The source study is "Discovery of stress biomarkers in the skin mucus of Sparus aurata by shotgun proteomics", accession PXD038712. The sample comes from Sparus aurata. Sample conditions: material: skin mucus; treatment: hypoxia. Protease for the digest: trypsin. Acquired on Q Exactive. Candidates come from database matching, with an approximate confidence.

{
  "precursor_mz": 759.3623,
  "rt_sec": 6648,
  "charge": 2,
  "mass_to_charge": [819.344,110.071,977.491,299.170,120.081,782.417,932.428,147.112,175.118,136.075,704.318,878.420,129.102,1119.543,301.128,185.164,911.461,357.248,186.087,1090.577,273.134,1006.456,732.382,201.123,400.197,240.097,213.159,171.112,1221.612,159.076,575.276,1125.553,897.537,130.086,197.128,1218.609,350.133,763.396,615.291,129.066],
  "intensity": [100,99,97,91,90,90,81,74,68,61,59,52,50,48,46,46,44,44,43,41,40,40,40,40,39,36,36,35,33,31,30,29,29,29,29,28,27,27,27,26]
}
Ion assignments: 175.118 y1 +R; 782.417 y6; 911.461 y7 +E; 1125.553 y9 +DV; 159.076 b2 +SA; 932.428 b9; 350.133 int SFD; 120.081 F immonium; 136.075 Y immonium
Possible identities:
1. SASFDVEPVYTFR	90%
Modified residues: none
Molecular formula: C70H100N16O22
Precursor mass error: -6.4 ppm
Backbone bonds with an ion: 6 of 12